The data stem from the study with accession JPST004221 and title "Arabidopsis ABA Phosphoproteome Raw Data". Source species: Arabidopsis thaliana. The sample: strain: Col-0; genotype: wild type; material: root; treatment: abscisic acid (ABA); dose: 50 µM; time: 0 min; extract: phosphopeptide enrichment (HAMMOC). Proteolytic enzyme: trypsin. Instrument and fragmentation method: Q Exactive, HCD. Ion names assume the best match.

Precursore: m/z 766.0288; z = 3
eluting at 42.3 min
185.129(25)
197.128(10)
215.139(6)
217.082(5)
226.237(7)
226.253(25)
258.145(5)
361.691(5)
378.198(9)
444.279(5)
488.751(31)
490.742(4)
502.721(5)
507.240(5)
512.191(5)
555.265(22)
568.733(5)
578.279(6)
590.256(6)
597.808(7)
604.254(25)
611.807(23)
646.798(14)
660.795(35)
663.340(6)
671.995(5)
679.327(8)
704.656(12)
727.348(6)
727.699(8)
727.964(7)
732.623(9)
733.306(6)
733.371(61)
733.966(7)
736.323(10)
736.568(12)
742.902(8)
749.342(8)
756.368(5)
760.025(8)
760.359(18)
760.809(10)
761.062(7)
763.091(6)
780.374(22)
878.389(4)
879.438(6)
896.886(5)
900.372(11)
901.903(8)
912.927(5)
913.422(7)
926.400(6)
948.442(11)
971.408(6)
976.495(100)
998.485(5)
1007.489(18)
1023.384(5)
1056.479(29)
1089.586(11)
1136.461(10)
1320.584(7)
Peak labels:
| m/z | ion |
|---|---|
| 378.20 | y4 |
| 507.24 | y5 |
| 578.28 | y6 |
| 679.33 | y7 |
| 780.37 | y8 |
| 879.44 | y9 |
| 976.50 | y10 |
| 488.75 | y10²⁺ |
| 1089.59 | y11 |
| 912.93 | y17²⁺ |
| 948.44 | y18²⁺ |
| 1056.48 | y20²⁺ |
| 704.66 | y20³⁺ |
| 185.13 | b2 |
| 604.25 | b11²⁺ |
| 1320.58 | b12 |
| 660.80 | b12²⁺ |
| 756.37 | y15-H3PO4²⁺ |
| 1007.49 | y20-H3PO4²⁺ |
| 490.74 | b10-H3PO4²⁺ |
| 555.27 | b11-H3PO4²⁺ |
| 611.81 | b12-H3PO4²⁺ |
| 733.37 | p-H3PO4³⁺ |
| 760.03 | p-H2O³⁺ |
| 760.36 | p-NH3³⁺ |
| 197.13 | int(PV) |
| 217.08 | int(SE) |
| 913.42 | y17²⁺ isotope |
Candidate: AISEASKSS(+79.97)HELPVTTAESSGK
Conf.: 0.45
Other contenders: AISEASKS(+79.97)SHELPVTTAESSGK (prob. 0.45); AISEAS(+79.97)KSSHELPVTTAESSGK (prob. 0.05)
The peaks do not settle the modification site.